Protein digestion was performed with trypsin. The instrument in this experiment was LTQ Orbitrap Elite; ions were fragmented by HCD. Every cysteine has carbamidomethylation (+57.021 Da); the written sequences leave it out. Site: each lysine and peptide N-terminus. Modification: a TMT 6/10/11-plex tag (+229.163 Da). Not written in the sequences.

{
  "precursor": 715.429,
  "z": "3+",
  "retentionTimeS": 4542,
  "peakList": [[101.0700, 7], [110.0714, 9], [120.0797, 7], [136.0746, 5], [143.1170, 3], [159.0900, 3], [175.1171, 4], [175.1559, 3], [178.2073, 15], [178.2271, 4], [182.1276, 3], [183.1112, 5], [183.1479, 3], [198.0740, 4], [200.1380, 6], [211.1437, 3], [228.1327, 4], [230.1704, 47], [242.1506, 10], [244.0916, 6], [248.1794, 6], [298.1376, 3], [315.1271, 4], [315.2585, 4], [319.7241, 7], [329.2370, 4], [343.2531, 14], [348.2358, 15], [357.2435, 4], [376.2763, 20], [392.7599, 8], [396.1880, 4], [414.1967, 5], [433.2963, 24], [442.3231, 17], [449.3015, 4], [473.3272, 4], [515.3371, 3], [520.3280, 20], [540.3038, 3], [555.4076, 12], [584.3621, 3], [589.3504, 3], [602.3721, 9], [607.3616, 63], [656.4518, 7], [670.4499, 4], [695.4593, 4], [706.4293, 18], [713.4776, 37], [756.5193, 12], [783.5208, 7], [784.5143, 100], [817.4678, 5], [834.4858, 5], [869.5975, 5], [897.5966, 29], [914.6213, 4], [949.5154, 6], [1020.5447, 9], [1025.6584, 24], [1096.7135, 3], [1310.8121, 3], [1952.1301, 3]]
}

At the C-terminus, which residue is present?
Lysine [K].

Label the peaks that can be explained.
y_1 +K 376.2763 | y_2 +G 433.2963 | y_3 +S 520.3280 | y_4 +S 607.3616 | y_5 +V 706.4293 | y_6 +Q 834.4858 | y_7 +D 949.5154 | y_8 +A 1020.5447 | b_1 +L 343.2531 | b_2 +V 442.3231 | b_3 +L 555.4076 | b_4 +T 656.4518 | b_5 +G 713.4776 | b_6 +A 784.5143 | b_7 +I 897.5966 | b_8 +Q 1025.6584 | y_4-H2O 589.3504 | y_6-NH3 817.4678 | b_5-H2O 695.4593 | a_1 315.2585 | a_6 756.5193 | a_7 869.5975 | internal QV-CO 200.1380 | internal QV 228.1327 | internal IQ 242.1506 | internal DQ 244.0916 | internal ADQ 315.1271 | internal QVAD 414.1967 | immonium Q 101.0700 | whole tag 230.1704

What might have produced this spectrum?
LVLTGAIQVADQVSSGK
Conf.: very strong

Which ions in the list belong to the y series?
y1, y2, y3, y4, y5, y6, y7 and y8.

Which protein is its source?
Myotubularin (Mtm1, Q9Z2C5), residues 352 to 368.

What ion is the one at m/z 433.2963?
m/z 433.2963 represents y_2, namely the last 2 residues (GK), charge 1+.

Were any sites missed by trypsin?
Missed cleavages: none.